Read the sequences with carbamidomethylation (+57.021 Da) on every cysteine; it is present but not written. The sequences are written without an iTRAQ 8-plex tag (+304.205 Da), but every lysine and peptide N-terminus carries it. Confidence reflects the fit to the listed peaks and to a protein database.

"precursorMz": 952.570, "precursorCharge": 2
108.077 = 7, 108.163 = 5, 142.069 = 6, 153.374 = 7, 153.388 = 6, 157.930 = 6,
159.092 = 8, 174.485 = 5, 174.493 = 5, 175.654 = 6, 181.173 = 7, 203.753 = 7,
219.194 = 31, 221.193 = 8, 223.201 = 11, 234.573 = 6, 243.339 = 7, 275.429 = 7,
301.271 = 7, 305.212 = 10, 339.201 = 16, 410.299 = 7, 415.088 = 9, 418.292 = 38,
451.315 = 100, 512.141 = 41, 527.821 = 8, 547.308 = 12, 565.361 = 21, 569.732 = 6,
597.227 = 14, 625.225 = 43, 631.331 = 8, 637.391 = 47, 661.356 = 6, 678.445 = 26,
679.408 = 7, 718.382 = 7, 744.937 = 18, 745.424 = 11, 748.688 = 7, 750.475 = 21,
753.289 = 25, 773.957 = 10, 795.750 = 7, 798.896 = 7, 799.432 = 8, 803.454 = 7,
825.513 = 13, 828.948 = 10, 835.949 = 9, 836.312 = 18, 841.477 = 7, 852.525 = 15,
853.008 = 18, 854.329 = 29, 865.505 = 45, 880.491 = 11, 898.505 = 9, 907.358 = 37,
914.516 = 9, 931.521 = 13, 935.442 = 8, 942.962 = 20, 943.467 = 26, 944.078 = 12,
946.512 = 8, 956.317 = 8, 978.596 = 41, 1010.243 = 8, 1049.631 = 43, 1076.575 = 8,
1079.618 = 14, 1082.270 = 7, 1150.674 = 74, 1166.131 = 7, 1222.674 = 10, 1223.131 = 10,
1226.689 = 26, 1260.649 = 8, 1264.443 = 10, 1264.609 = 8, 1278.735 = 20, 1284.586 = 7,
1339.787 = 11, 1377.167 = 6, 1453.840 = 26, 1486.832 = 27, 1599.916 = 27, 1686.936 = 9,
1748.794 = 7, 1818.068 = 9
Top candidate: LFIFGETLLDK (98%)
Mods: only the fixed ones | Chemical formula: C77[13C]14H146N18[15N]2O23 | Monoisotopic mass: 1903.1280 Da | Explained intensity: 19% | Bond coverage: 5 of 10 | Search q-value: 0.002
Fragment ions: [(451.315, "y1"), (418.292, "b1"), (1486.832, "y10"), (1226.689, "y8"), (678.445, "b3"), (565.361, "b2"), (1079.618, "y7"), (825.513, "b4"), (305.212, "cleaved tag")]

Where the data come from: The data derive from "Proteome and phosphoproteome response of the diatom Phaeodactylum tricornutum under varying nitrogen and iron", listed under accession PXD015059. The biological source of the sample is Phaeodactylum tricornutum. Recorded for this sample: material: cells. Protein cleavage by trypsin. MS/MS acquired on LTQ Orbitrap Velos.